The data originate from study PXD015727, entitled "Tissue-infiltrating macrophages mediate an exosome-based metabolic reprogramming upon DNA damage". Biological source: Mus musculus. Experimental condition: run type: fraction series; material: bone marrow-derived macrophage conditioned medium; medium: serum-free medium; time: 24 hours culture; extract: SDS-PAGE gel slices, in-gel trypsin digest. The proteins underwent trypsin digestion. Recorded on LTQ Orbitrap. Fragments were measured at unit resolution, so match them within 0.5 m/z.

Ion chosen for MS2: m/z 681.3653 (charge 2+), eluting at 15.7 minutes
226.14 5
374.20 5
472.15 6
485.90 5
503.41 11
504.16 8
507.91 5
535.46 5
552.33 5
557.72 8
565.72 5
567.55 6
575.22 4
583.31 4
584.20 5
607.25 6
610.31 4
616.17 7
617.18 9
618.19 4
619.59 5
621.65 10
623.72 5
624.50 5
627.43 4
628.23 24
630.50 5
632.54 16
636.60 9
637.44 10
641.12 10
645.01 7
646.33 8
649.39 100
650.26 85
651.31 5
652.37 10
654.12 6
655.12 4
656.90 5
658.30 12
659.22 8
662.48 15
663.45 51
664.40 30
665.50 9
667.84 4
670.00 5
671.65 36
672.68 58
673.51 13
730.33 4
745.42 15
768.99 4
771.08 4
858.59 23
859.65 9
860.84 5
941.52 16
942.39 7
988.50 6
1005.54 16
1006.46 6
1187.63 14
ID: GGNKM[Oxidation]IIEEAKR
Match confidence: very strong, 99%
PTMs: oxidation on M5 | Molecular formula: C56H100N18O19S | Calculated mass: 1360.7133 Da | Mass error: +2.0 ppm | Residues whose order the peaks leave open: G1-N3, A10-K11
What each peak is: 374.20 y3 | 503.41 y4 | 632.54 y5 | 745.42 y6 | 858.59 y7 | 1005.54 y8 | 567.55 y9²⁺ | 617.18 b6 | 730.33 b7 | 1187.63 b11 | 672.68 precursor-H2O²⁺ | 618.19 b6+i | 859.65 y7+i | 1006.46 y8+i